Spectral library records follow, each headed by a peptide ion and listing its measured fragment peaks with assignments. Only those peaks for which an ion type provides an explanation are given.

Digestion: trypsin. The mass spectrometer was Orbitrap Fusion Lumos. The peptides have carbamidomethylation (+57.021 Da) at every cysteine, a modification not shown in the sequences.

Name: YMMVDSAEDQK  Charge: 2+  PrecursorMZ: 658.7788
104.053 7 immonium M
129.102 6 y_1-H2O
130.086 1 y_1-NH3
136.075 31 immonium Y
147.113 5 y_1
159.076 1 int SA
203.121 14 int MV-CO
231.116 4 int MV
235.093 4 int MM-CO
244.092 1 int DQ
257.160 7 y_2-H2O
258.143 14 y_2-NH3
263.087 4 int MM
267.116 100 a_2
275.170 18 y_2
295.110 62 b_2
316.112 2 int AED
346.142 4 int MVD
373.174 2 y_3-NH3
390.197 18 y_3
403.146 7 int DSAE
426.151 10 b_3
501.232 4 y_4-H2O
519.238 8 y_4
590.275 8 y_5
677.308 28 y_6
774.331 3 y_7-H2O
792.335 54 y_7
891.404 42 y_8
1004.438 2 y_9-H2O
1005.424 3 y_9-NH3
1022.443 68 y_9
1153.483 11 y_10
Match confidence: confident

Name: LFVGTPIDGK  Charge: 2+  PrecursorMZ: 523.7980
120.081 64 immonium F
129.102 10 y_1-H2O
130.086 4 y_1-NH3
147.112 10 y_1
183.149 5 int PI-CO
199.107 8 int TP
201.124 3 int ID-CO
204.134 10 y_2
211.144 2 int PI
219.149 9 int FV-CO
229.116 2 int ID
233.164 100 a_2
247.145 3 int FV
261.159 60 b_2
301.151 2 y_3-H2O
306.670 2 y_6-H2O^2
319.161 21 y_3
326.170 18 int PID
383.190 3 int PIDG
384.715 4 y_8-H2O^2
427.221 3 int TPID
432.242 2 y_4
511.284 7 y_5-H2O
529.297 73 y_5
612.336 4 y_6-H2O
630.346 10 y_6
669.354 19 y_7-H2O
687.365 60 y_7
768.426 20 y_8-H2O
786.433 88 y_8
933.499 14 y_9
Match confidence: confident

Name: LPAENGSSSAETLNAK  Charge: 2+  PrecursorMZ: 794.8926
129.102 3 y_1-H2O
130.086 2 y_1-NH3
147.112 2 y_1
183.148 5 a_2
200.138 1 y_2-H2O
211.143 5 b_2
218.149 3 y_2
282.180 3 b_3
298.139 6 int PAE
315.165 2 y_3-NH3
332.190 6 y_3
411.223 2 b_4
445.276 3 y_4
546.322 5 y_5
675.367 1 y_6
746.401 2 y_7
833.439 3 y_8
920.468 3 y_9
1007.493 2 y_10
1064.512 7 y_11
1126.491 2 b_12-H2O
1178.559 4 y_12
1307.598 2 y_13
1378.629 5 y_14
1457.672 4 y_15-H2O
1475.686 9 y_15
1588.779 100 prec
Match confidence: confident

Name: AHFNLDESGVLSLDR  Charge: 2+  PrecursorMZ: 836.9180
110.071 17 immonium H
120.081 2 immonium F
175.119 25 y_1
181.108 21 a_2
209.103 100 b_2
257.139 6 int HF-CO
262.119 5 int FN
273.120 3 y_2-NH3
285.135 8 int HF
290.146 2 y_2
338.161 7 b_3-H2O
356.171 40 b_3
399.177 2 int HFN
403.228 3 y_3
442.219 3 a_4
470.213 13 b_4
490.263 8 y_4
555.303 3 a_5
583.298 6 b_5
603.344 8 y_5
681.296 2 b_6-NH3
698.322 5 b_6
702.416 3 y_6
759.434 11 y_7
827.369 2 b_7
846.466 22 y_8
957.495 7 y_9-H2O
971.426 2 b_9
975.509 39 y_9
1072.526 4 y_10-H2O
1090.536 40 y_10
1185.607 2 y_11-H2O
1203.621 23 y_11
1317.661 50 y_12
1447.714 9 y_13-NH3
1464.729 69 y_13
1601.790 13 y_14
Match confidence: confident

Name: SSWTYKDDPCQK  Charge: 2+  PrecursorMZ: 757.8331
101.071 3 immonium Q
129.102 16 y_1-H2O
130.086 4 y_1-NH3
147.076 4 a_2
147.112 7 y_1
159.091 53 immonium W
175.070 6 b_2
230.093 2 int PC-CO
257.160 8 y_2-H2O
258.092 8 int PC
258.144 13 y_2-NH3
260.140 3 int WT-CO
270.123 4 int WT-H2O
274.117 3 int SW
275.171 12 y_2
288.133 3 int WT
292.164 6 int YK
343.140 14 b_3-H2O
359.154 4 int KDD
361.152 4 b_3
386.149 10 int PCQ
418.171 4 y_3-NH3
435.202 11 y_3
444.187 12 b_4-H2O
462.198 9 b_4
515.228 7 y_4-NH3
532.253 100 y_4
607.247 3 b_5-H2O
647.284 11 y_5
714.318 4 y_11^2
762.302 11 y_6
850.372 4 b_7-H2O
868.382 6 b_7
890.404 25 y_7
965.391 5 b_8-H2O
983.408 35 b_8
1053.466 25 y_8
1154.515 29 y_9
1340.594 7 y_10
Match confidence: confident

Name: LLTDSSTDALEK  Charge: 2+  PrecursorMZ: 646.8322
129.102 5 y_1-H2O
130.086 2 y_1-NH3
147.113 6 y_1
171.076 3 int ST-H2O
187.144 3 int LT-CO
189.086 5 int ST
199.180 82 a_2
215.139 5 int LT
217.082 8 int TD
227.175 32 b_2
243.133 2 int LE
258.143 6 y_2-H2O
276.155 7 y_2
304.113 2 int TDS
328.223 3 b_3
389.240 9 y_3
460.275 15 y_4
575.296 5 y_5
676.351 8 y_6
763.381 14 y_7
832.404 2 y_8-H2O
850.412 40 y_8
947.428 4 y_9-H2O
965.443 59 y_9
1048.476 5 y_10-H2O
1066.487 100 y_10
1161.560 8 y_11-H2O
1179.560 13 y_11
Match confidence: confident